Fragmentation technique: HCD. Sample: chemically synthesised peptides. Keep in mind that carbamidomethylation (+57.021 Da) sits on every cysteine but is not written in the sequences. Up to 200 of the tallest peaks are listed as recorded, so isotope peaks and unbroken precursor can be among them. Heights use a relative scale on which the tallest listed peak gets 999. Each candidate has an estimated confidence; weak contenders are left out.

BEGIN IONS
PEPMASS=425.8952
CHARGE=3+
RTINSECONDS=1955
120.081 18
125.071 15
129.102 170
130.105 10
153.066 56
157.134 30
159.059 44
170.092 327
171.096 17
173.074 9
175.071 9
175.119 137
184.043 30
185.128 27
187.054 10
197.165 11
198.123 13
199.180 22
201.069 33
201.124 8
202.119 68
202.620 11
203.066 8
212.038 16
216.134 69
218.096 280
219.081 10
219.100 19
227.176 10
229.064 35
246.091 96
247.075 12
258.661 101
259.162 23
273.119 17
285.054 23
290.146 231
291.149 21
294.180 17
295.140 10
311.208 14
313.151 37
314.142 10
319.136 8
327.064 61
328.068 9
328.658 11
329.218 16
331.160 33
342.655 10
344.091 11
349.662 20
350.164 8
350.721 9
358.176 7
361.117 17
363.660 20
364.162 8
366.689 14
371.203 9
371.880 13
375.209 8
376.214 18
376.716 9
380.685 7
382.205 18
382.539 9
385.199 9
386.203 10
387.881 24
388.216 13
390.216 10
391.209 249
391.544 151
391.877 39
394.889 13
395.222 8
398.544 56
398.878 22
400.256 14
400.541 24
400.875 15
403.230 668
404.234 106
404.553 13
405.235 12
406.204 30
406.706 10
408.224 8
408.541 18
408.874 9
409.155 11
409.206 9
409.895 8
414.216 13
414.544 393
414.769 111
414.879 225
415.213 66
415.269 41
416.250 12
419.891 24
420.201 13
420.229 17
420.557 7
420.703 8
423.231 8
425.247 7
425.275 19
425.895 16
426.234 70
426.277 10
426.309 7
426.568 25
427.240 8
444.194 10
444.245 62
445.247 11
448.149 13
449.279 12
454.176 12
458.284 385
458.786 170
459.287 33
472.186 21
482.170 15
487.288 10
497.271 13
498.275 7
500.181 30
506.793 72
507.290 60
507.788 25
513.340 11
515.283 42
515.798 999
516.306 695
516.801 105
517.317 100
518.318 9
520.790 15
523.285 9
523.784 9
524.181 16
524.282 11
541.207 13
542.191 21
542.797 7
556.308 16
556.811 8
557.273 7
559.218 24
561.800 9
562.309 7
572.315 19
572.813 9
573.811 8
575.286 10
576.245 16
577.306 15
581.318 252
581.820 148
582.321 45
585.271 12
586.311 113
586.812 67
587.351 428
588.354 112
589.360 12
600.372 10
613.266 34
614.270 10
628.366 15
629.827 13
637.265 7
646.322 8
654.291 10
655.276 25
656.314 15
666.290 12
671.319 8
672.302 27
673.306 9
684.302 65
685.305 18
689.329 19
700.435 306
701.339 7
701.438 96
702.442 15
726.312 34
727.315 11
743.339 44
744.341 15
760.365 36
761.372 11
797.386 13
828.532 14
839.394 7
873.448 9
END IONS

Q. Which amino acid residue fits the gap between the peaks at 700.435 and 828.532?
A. Difference 128.097, in line with lysine (K) (residue mass 128.095).

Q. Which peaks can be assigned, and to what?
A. y1 (175.12) | y2 (290.15) | y3 (403.23) | y3²⁺ (202.12) | y4²⁺ (258.66) | y5 (587.35) | y5²⁺ (294.18) | y6 (700.44) | y6²⁺ (350.72) | y7 (828.53) | y7²⁺ (414.77) | y8²⁺ (458.28) | y9²⁺ (515.80) | y10²⁺ (581.32) | y10³⁺ (387.88) | b2 (246.09) | b3 (361.12) | b4 (448.15) | b5 (576.25) | b6 (689.33) | b7 (760.37) | b7²⁺ (380.69) | b8 (873.45) | y2-NH3 (273.12) | y3-NH3 (386.20) | y8-H2O²⁺ (449.28) | y9-H2O²⁺ (506.79) | y10-H2O²⁺ (572.32) | b2-NH3 (229.06) | b3-NH3 (344.09) | b5-NH3 (559.22) | b6-H2O (671.32) | b6-NH3 (672.30) | b7-NH3 (743.34) | a2 (218.10) | prec-H2O³⁺ (419.89) | prec³⁺ (425.90) | internal LA-CO (157.13) | internal DS-CO (175.07) | internal LA (185.13) | internal SK-H2O (198.12) | internal LI-CO (199.18) | internal DS (203.07) | internal SK (216.13) | internal MD-CO (219.08) | internal LI (227.18) | internal MD (247.08) | internal SKL-H2O (311.21) | internal DSK-H2O (313.15) | internal SKL (329.22) | internal DSK (331.16) | internal SKLA (400.26) | internal KLAL (426.31) | internal DSKL (444.25) | y3²⁺ M+1 (202.62) | a2 M+1 (219.10) | y4²⁺ M+1 (259.16) | y2 M+1 (291.15) | y10³⁺ M+1 (388.22) | y3 M+1 (404.23) | y3 M+2 (405.24) | y7²⁺ M+1 (415.27) | prec-H2O³⁺ M+1 (420.23) | internal DSKL M+1 (445.25) | y8²⁺ M+1 (458.79) | y8²⁺ M+2 (459.29) | y9-H2O²⁺ M+1 (507.29) | y9-H2O²⁺ M+2 (507.79) | y10-H2O²⁺ M+1 (572.81) | y10²⁺ M+1 (581.82) | y10²⁺ M+2 (582.32) | y5 M+1 (588.35) | y5 M+2 (589.36) | b6-NH3 M+1 (673.31) | y6 M+1 (701.44) | y6 M+2 (702.44) | b7-NH3 M+1 (744.34) | b7 M+1 (761.37)

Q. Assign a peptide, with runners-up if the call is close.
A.
1) NMDSKLALIDR, 0.99